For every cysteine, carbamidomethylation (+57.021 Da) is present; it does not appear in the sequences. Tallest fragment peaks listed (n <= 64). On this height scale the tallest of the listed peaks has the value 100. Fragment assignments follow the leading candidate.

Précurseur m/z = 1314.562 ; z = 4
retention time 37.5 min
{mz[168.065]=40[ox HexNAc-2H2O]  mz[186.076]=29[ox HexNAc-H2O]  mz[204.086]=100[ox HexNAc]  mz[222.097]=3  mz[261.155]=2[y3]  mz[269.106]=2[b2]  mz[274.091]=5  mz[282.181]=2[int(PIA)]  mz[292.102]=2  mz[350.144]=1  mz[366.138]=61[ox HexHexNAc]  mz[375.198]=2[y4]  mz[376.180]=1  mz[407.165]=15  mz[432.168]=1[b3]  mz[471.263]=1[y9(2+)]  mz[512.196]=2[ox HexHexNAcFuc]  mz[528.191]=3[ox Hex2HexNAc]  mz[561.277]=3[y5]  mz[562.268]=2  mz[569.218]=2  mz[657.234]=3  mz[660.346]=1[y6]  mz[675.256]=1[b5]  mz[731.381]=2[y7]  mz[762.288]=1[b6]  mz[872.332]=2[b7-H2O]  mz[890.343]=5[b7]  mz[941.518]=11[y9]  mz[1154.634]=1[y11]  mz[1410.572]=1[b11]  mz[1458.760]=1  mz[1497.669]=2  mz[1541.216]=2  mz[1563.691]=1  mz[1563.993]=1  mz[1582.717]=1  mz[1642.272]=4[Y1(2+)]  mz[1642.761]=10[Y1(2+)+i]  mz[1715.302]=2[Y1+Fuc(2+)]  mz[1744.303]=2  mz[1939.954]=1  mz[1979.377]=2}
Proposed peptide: MHYDQSQPPYYNVTAMNVPIAVWNGGK with an N-glycan of about 2175 Da, composition not settled
Estimated probability: 90%

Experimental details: Proteolysis: trypsin. Spectra were acquired by HCD fragmentation.